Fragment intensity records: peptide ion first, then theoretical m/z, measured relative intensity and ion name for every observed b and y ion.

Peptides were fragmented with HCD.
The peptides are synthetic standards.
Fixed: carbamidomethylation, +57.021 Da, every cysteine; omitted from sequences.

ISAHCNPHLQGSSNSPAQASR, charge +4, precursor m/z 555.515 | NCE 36
175.119 17 y1
201.123 3 b2
262.151 11 y2
315.172 50 y6^2
333.188 34 y3
358.688 3 y7^2
409.219 11 b4
459.206 22 b8^2
461.247 73 y4
515.748 11 b9^2
532.284 79 y5
569.250 7 b5
579.777 20 b10^2
595.281 2 y12^2
608.288 21 b11^2
629.337 100 y6
651.804 16 b12^2
683.293 15 b6
695.320 7 b13^2
716.369 10 y7
752.341 22 b14^2
780.346 6 b7
795.858 7 b15^2
917.405 14 b8
1030.489 12 b9
1158.547 5 b10

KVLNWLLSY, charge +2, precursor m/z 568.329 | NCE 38
182.081 100 y1
228.171 2 b2
269.113 85 y2
321.192 2 b5^2
341.255 9 b3
382.197 2 y3
455.298 6 b4
495.281 1 y4
641.377 37 b5
754.461 26 b6
867.545 9 b7
954.577 2 b8

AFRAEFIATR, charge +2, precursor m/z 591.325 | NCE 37
175.119 100 y1
219.113 6 b2
276.167 3 y2
347.204 7 y3
375.214 8 b3
460.288 94 y4
482.272 5 y8^2
575.294 13 b5
607.356 17 y5
722.362 24 b6
736.399 9 y6
807.436 43 y7
835.446 12 b7
906.483 12 b8
963.537 4 y8
1007.531 5 b9

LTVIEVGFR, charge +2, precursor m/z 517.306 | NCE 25
175.119 2 y1
215.139 44 b2
314.207 16 b3
322.187 4 y2
360.706 5 y6^2
379.209 24 y3
410.240 15 y7^2
427.292 7 b4
460.764 5 y8^2
478.277 29 y4
556.334 4 b5
607.320 82 y5
655.403 2 b6
720.404 96 y6
819.472 100 y7
920.520 23 y8

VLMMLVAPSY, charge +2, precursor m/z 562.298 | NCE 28
182.081 54 y1
213.160 27 b2
269.113 27 y2
344.200 30 b3
366.166 98 y3
437.203 100 y4
475.241 32 b4
588.325 36 b5
687.393 19 b6
758.430 12 b7

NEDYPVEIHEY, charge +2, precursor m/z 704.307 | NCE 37
182.081 5 y1
244.093 100 b2
311.124 3 y2
359.120 72 b3
443.719 7 y7^2
448.183 93 y3
561.267 18 y4
690.309 15 y5
789.378 8 y6
886.430 30 y7
1049.494 9 y8
1164.521 3 y9

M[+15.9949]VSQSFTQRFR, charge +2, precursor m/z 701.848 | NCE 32
175.119 100 y1
247.111 44 b2
322.187 30 y2
334.143 18 b3
427.735 13 y6^2
471.251 17 y7^2
478.288 9 y3
535.281 14 y8^2
578.797 47 y9^2
628.331 45 y10^2
707.395 10 y5
854.463 10 y6
941.495 12 y7
1156.586 23 y9

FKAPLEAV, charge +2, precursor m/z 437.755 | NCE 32
118.086 100 y1
189.123 69 y2
222.634 1 b4^2
276.171 18 b2
279.176 2 b5^2
318.166 2 y3
343.697 6 b6^2
347.208 19 b3
379.216 1 b7^2
444.261 7 b4
528.303 7 y5
557.345 19 b5
599.340 6 y6
686.387 37 b6
727.435 6 y7
757.424 15 b7

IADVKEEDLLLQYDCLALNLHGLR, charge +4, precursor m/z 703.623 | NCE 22
185.128 7 b2
300.155 3 b3
345.224 3 y3
399.224 3 b4
411.751 2 y7^2
447.269 3 y8^2
450.719 3 b8^2
482.250 4 y12^3
503.811 2 y9^2
507.261 17 b9^2
524.937 12 y13^3
562.631 34 y14^3
563.803 41 b10^2
583.827 7 y10^2
600.326 6 y15^3
620.345 25 b11^2
641.340 35 y11^2
684.374 19 b12^2
709.410 3 y6
722.872 92 y12^2
765.906 6 b13^2
785.404 2 b7
786.901 100 y13^2
805.090 2 y20^3
822.494 2 y7
838.112 2 y21^3
843.443 59 y14^2
876.455 13 y22^3
893.532 2 y8
899.985 6 y15^2
900.134 6 y23^3
995.496 1 b17^2
1013.515 34 b9
1126.599 38 b10
1239.683 7 b11
1367.742 2 b12

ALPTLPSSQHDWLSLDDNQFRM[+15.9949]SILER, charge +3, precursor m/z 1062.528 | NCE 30
175.119 20 y1
185.128 8 b2
282.181 4 b3
383.229 28 b4
496.313 9 b5
655.338 12 y10^2
712.851 12 y11^2
870.423 9 y14^2
926.965 4 y15^2
1020.004 17 y16^2
1077.518 8 y17^2
1146.047 12 y18^2
1210.077 4 y19^2
1253.593 4 y20^2
1297.109 9 y21^2
1309.668 4 y10
1345.635 100 y22^2
1402.177 5 y23^2
1501.227 8 y25^2

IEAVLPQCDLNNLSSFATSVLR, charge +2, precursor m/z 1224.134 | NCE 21
413.239 20 b4
526.324 30 b5
646.388 5 y6
961.475 100 y17^2
967.521 10 y9
1018.018 35 y18^2
1067.552 5 y19^2
1103.070 15 y20^2
1480.746 5 b13
1921.944 40 y17

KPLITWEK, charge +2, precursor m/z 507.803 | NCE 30
147.113 31 y1
226.155 9 b2
276.155 8 y2
339.239 3 b3
443.755 28 y7^2
452.323 3 b4
462.235 8 y3
563.282 20 y4
676.366 22 y5
739.450 4 b6
789.451 22 y6
868.493 18 b7
886.503 100 y7

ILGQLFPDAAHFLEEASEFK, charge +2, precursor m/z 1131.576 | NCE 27
147.113 3 y1
227.175 11 b2
284.197 2 b3
294.181 9 y2
412.255 23 b4
423.224 3 y3
510.256 5 y4
525.340 10 b5
581.293 6 y5
672.408 11 b6
710.336 5 y6
795.875 23 y14^2
839.378 5 y7
869.410 19 y15^2
920.467 1 b17^2
925.952 9 y16^2
952.462 7 y8
989.981 3 y17^2
1018.492 22 y18^2
1026.562 2 b10
1075.034 6 y19^2
1099.531 14 y9
1163.621 3 b11
1236.589 12 y10
1307.627 8 y11
1310.689 3 b12
1378.664 11 y12
1423.773 3 b13
1493.691 5 y13
1552.816 3 b14
1590.743 100 y14
1681.858 3 b15
1737.812 25 y15
1752.896 2 b16
1850.896 7 y16
1968.970 2 b18